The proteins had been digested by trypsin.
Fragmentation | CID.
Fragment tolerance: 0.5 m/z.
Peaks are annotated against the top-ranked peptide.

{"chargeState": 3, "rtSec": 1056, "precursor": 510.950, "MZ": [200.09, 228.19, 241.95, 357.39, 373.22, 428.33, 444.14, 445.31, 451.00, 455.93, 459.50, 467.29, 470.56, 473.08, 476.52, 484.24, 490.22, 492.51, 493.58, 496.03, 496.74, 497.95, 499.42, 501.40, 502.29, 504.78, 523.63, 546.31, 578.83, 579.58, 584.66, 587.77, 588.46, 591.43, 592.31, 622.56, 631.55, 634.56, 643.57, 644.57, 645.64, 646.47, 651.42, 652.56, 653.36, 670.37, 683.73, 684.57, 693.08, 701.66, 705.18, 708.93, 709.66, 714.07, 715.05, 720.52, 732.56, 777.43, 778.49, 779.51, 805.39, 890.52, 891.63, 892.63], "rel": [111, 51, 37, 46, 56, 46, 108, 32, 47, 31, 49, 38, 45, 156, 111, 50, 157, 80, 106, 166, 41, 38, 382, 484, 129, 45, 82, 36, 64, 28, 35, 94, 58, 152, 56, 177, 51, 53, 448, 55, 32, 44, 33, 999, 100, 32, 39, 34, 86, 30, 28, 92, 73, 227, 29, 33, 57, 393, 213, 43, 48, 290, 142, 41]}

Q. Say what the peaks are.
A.
652.56,y11 2+
643.57,y11-H2O 2+
473.08,y12 3+
200.09,a2
587.77,y10 2+
708.93,y12 2+
693.08,b12 2+
523.63,y9 2+
732.56,y6
228.19,b2
459.50,y8 2+

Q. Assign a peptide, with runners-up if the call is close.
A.
- NLEEKGKTELLEK (near certain)

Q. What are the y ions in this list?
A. y6, y8, y9, y10, y11 and y12.

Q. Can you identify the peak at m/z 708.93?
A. Peak m/z 708.93 -> y12 2+: the last 12 residues (LEEKGKTELLEK), charge 2+.

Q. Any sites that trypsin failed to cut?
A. Total missed: 2 (after K5 and K7).